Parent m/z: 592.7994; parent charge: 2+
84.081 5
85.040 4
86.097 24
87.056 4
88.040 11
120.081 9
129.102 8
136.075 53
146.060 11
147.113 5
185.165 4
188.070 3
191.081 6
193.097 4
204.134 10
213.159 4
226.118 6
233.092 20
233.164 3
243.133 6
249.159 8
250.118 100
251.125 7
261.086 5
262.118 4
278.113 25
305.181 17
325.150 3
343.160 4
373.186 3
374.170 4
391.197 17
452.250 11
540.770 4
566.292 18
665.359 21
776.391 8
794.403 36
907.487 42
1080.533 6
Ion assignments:
147.113 y1
204.134 y2
305.181 y3
452.250 y4
566.292 y5
665.359 y6
794.403 y7
907.487 y8
278.113 b2
391.197 b3
129.102 y1-H2O
776.391 y7-H2O
261.086 b2-NH3
373.186 b3-H2O
374.170 b3-NH3
87.056 a1
250.118 a2
243.133 int LE
262.118 int NF
325.150 int EVN-H2O
343.160 int EVN
84.081 immonium K-NH3
86.097 immonium L/I
120.081 immonium F
136.075 immonium Y
Top candidate: NYLEVNFTGK [0.99]
Modified residues: none | Chemical formula: C54H81N13O17 | Error: -2.6 ppm | Backbone bonds with an ion: 8 of 9 | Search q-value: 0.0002 | Species: Segatella baroniae | Precursor neutral mass: 1183.584 Da | Residues whose order the peaks leave open: N1-Y2

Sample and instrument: Sample source (organism): Segatella baroniae B14. Experimental condition: strain: B14; material: cells; medium: M2-B. Peptides were generated by digestion with trypsin. Mass spectrometer: Q Exactive HF. Fragmentation method: HCD.